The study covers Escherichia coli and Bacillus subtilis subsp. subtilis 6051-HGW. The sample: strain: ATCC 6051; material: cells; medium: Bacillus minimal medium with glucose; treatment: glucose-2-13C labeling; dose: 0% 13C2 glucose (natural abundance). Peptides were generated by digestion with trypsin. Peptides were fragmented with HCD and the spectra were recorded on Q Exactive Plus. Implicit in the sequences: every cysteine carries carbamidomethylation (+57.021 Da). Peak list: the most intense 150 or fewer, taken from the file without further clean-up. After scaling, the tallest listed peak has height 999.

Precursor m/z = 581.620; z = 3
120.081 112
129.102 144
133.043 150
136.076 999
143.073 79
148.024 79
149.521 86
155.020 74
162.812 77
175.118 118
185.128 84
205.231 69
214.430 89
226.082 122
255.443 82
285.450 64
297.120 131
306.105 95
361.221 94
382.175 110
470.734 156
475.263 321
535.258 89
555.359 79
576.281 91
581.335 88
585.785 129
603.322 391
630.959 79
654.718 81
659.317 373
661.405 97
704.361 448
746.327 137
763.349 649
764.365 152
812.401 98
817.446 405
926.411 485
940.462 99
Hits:
1) TDKPVYLYCQNSVR	very high, 99%
Monoisotopic mass: 1741.8458 Da; Backbone bonds with an ion: 7 of 13; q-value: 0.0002; Source protein: Uncharacterized protein YqhL (yqhL, P54510); Observed mass: 1741.838 Da; Order taken from the database: T1-Y6, S12-V13
Annotated peaks: [(175.118, "y1+ +R"), (361.221, "y3+ +SV"), (475.263, "y4+ +N"), (603.322, "y5+ +Q"), (763.349, "y6+ +C"), (382.175, "y6++"), (926.411, "y7+ +Y"), (704.361, "b6+"), (817.446, "b7+ +L"), (746.327, "y6-NH3+"), (812.401, "y13-H2O++"), (133.043, "imm C(cam)"), (136.076, "imm Y")]